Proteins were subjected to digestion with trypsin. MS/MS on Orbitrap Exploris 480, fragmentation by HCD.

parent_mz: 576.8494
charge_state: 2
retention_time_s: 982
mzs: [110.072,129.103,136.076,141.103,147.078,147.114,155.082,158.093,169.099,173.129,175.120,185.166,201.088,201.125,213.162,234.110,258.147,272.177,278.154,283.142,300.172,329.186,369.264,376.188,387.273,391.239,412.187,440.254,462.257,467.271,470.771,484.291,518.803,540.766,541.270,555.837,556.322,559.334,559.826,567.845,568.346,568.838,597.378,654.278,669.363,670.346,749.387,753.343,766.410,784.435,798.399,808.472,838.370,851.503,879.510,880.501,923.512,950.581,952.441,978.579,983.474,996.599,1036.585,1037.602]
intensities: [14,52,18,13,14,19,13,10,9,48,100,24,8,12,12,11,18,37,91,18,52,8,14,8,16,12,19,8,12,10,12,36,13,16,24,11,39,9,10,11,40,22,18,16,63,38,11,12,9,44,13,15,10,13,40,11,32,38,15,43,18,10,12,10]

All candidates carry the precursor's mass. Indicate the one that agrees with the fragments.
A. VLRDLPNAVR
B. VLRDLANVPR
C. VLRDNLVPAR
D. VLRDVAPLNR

Result: A, VLRDLPNAVR. Number of matched b and y ions: 12 for A, 10 for B, 7 for C and 7 for D.

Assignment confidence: 99%
Identified fragments:
158.093,y1-17
175.120,y1
185.166,a2
213.162,b2
283.142,internal-PNA
369.264,b3
440.254,b8^2+
462.257,y8-17^2+
470.771,y8^2+
484.291,b4
518.803,y9-17^2+
556.322,y5
567.845,parent-18^2+
597.378,b5
784.435,y7
808.472,b7
879.510,b8
923.512,y8-17
950.581,a9
978.579,b9